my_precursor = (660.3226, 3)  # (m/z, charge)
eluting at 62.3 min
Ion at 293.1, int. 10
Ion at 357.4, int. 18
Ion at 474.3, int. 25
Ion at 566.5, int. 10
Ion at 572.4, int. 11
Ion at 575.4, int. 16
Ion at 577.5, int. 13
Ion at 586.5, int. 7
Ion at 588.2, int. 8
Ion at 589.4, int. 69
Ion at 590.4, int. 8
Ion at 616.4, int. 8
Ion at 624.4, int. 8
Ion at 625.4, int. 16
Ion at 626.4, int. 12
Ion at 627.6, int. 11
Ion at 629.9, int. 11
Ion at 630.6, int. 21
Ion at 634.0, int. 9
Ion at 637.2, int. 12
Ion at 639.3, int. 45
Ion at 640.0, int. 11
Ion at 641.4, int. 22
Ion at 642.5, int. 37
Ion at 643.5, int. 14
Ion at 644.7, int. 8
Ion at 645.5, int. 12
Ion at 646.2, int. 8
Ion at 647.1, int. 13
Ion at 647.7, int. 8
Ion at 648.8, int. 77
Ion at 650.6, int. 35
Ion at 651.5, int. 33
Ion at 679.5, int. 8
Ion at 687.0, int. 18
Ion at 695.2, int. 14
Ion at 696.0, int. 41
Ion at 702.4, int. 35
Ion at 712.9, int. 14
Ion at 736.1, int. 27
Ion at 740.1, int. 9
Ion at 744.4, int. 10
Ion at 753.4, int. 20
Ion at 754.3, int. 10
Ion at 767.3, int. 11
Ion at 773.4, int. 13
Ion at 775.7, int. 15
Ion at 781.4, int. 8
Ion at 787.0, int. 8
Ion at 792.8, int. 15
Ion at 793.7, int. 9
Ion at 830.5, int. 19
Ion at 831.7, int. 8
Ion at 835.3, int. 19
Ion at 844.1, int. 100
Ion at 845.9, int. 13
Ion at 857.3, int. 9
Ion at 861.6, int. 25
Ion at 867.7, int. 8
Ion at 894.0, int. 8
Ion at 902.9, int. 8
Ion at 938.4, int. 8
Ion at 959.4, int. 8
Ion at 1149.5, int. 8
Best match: YETDIRELEGALDNANR
Estimated confidence: 99%
Alternative assignments: -
Elemental formula: C82H131N25O32 | Theoretical neutral mass: 1977.9392 Da | Error: +3.4 ppm | Share of listed intensity explained: 45% | Bonds covered: 11 of 16 | Species: Magallana gigas | Observed mass: 1977.946 Da | Residues the ladder does not order: Y1-E2, T3-D4, R6-L8, N14-A15
Annotation: y4 (474.3); y5 (589.4); y6 (702.4); y7 (773.4); y8 (830.5); y9 (959.4); y12^2 (679.5); y13^2 (736.1); y15^2 (844.1); b2 (293.1); b9 (1149.5); b9^2 (575.4); b11^2 (639.3); b12^2 (696.0); b13^2 (753.4); b15^2 (845.9); b16^2 (902.9); b9-H2O^2 (566.5); b12-H2O^2 (687.0); b13-H2O^2 (744.4); b16-H2O^2 (894.0); y5 iso1 (590.4)

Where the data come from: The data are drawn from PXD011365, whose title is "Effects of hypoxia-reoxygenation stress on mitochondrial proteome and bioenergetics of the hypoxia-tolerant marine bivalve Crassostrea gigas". The sample comes from Magallana gigas. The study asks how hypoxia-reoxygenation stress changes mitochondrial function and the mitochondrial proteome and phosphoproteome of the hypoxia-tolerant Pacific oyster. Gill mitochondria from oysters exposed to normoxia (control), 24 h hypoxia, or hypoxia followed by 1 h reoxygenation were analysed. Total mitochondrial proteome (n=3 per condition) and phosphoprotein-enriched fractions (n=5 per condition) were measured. Sample conditions: material: gill mitochondria. The protein sample was treated with trypsin for digestion. Precursor fragmentation: CID. Fragment m/z values are accurate only to about 0.5.